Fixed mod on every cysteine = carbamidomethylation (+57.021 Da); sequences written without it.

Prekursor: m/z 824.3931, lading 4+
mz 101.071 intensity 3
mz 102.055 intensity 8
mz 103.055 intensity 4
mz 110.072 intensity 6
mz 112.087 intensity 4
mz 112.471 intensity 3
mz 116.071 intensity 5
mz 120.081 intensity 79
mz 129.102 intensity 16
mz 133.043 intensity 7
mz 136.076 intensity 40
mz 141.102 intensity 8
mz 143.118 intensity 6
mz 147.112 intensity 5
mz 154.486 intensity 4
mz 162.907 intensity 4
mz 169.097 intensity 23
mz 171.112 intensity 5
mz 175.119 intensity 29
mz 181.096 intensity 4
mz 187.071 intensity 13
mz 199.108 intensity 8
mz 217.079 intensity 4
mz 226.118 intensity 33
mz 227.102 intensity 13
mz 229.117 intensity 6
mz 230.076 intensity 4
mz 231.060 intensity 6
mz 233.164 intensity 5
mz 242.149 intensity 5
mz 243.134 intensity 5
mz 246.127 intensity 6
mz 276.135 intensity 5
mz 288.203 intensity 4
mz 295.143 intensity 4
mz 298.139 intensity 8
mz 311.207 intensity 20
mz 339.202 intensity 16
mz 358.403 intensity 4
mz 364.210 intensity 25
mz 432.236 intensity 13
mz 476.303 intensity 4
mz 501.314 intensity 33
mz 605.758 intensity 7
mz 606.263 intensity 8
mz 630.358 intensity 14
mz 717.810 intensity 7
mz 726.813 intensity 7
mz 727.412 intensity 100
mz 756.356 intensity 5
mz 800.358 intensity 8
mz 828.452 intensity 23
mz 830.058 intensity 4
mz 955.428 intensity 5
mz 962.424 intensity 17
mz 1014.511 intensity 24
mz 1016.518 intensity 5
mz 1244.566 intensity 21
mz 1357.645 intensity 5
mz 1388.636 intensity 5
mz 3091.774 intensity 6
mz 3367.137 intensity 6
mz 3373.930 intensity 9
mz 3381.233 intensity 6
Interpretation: QFRPPM[Oxidation]GGYCIEFPAGLIDDGETPEAAALR (90%)
Modified residues: oxidation on M6
Elemental formula: C145H220N38O46S2
Calculated mass: 3293.5485 Da
Precursor error: -1.6 ppm
Matched intensity: 80%
Backbone bonds with an ion: 14 of 29
Protein: ADP-sugar pyrophosphatase (NUDT5, Q9UKK9)
Protein positions: 82-111
Organism: Homo sapiens
Measured neutral mass: 3293.543 Da
Order taken from the database: Q1-F2, P4-C10, I11-E12, P14-L17, G21-E22
Annotated peaks:
a1 101.071
Imm-E 102.055
Imm-R-17 112.087
Imm-F 120.081
Imm-C(cam) 133.043
Imm-Y 136.076
internal-PA-28 141.102
internal-GL-28 143.118
internal-PA 169.097
internal-GL 171.112
y1 175.119
internal-TP-18 181.096
internal-GE 187.071
internal-TP 199.108
internal-PAG 226.118
internal-PE 227.102
internal-ID 229.117
internal-DD 231.060
internal-AGL 242.149
internal-IE 243.134
b2 276.135
y2 288.203
internal-PEA 298.139
internal-PAGL 339.202
y7^2 364.210
b3 432.236
y5 501.314
b10^2 605.758
b10^2 iso1 606.263
y6 630.358
b12-18^2 717.810
b12^2 726.813
y7 727.412
b6-17 756.356
b13^2 800.358
y8 828.452
y10 1014.511
y12 1244.566
y13 1357.645
b25-18^2 1388.636

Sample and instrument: Sample origin: Homo sapiens. Proteolysis was carried out with trypsin. Ions fragmented via HCD.